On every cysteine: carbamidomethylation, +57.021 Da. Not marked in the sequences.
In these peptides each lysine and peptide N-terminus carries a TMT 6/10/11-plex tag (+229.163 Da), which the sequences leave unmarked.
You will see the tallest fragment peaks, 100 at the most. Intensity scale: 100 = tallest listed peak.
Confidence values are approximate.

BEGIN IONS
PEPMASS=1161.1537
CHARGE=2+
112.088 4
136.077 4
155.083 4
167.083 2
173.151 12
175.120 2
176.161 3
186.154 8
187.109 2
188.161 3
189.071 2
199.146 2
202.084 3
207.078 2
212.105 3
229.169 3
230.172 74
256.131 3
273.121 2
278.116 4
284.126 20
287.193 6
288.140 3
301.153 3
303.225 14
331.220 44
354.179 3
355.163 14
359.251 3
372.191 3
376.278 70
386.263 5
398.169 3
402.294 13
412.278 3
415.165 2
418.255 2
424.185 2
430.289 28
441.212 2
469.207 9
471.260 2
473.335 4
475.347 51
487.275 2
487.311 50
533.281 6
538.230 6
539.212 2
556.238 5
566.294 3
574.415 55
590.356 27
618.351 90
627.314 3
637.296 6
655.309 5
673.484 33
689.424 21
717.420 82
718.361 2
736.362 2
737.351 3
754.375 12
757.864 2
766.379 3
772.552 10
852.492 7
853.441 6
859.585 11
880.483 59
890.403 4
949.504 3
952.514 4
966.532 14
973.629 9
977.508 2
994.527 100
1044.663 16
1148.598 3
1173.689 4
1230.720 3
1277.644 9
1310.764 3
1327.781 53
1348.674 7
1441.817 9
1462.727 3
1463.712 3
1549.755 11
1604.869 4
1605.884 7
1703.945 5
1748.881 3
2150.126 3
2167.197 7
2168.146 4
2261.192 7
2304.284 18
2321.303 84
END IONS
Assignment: TVGMVYNPGEANSVVVVK
Posterior probability: 0.99
Modified residues: only the fixed ones; Molecular formula: C98[13C]8H175N23[15N]2O30S; Bond coverage: 17 of 17; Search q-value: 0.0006; Species: Cupriavidus necator
Annotated peaks:
  136.077 Y immonium
  155.083 internal-PG
  187.109 internal-SV
  189.071 internal-GM
  199.146 internal-VV
  202.084 internal-NS
  212.105 internal-NP
  230.172 intact tag
  273.121 internal-ANS
  278.116 internal-YN
  284.126 internal-PGE
  288.140 internal-VGM
  301.153 internal-NSV
  303.225 a(1)
  331.220 b(1)
  355.163 internal-PGEA
  359.251 y(1)-NH3
  372.191 internal-ANSV
  376.278 y(1)
  398.169 internal-NPGE
  402.294 a(2)
  412.278 b(2)-H2O
  430.289 b(2)
  469.207 internal-PGEAN
  475.347 y(2)
  487.311 b(3)
  556.238 internal-PGEANS
  574.415 y(3)
  590.356 a(4)
  618.351 b(4)
  673.484 y(4)
  689.424 a(5)
  717.420 b(5)
  772.552 y(5)
  852.492 y(14)++
  859.585 y(6)
  880.483 b(6)
  966.532 a(7)
  973.629 y(7)
  977.508 b(7)-NH3
  994.527 b(7)
  1044.663 y(8)
  1148.598 b(9)
  1230.720 y(10)
  1277.644 b(10)
  1310.764 y(11)-NH3
  1327.781 y(11)
  1348.674 b(11)
  1441.817 y(12)
  1462.727 b(12)
  1549.755 b(13)
  1703.945 y(14)
  2321.303 parent

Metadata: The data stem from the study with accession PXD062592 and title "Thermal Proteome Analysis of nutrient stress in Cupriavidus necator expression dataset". Organism of origin: Cupriavidus necator H16. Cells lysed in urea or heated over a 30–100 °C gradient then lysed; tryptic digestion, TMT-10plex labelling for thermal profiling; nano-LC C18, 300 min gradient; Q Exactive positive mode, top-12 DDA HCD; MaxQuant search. Protease: trypsin. Instrument: Q Exactive. Charge deconvolution was applied to those fragments whose charge was readable.